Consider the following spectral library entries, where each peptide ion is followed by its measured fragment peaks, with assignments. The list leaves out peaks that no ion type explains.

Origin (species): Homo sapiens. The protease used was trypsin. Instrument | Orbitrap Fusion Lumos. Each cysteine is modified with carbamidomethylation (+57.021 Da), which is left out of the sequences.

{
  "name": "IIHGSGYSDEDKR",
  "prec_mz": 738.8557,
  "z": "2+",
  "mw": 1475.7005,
  "masses": [625.773, 1113.479, 303.214, 364.234, 1056.457, 1250.530, 195.087, 175.119, 969.424, 1174.500, 199.180, 547.285, 616.770, 682.312, 912.402, 749.341, 1233.520, 729.848, 251.149, 1095.471, 421.254, 346.224, 557.244],
  "heights": [100, 88, 83, 34, 29, 23, 21, 21, 17, 14, 13, 11, 9, 9, 9, 8, 8, 7, 6, 5, 4, 4, 3],
  "label": ["y11²⁺", "y10", "y2", "b3", "y9", "y11", "internal HG", "y1", "y8", "b11", "a2", "y4", "y11-H2O²⁺", "y12²⁺", "y7", "y6", "y11-NH3", "precursor-H2O²⁺", "internal IH", "y10-H2O", "b4", "b3-H2O", "y10²⁺"]
}
How sure: 95%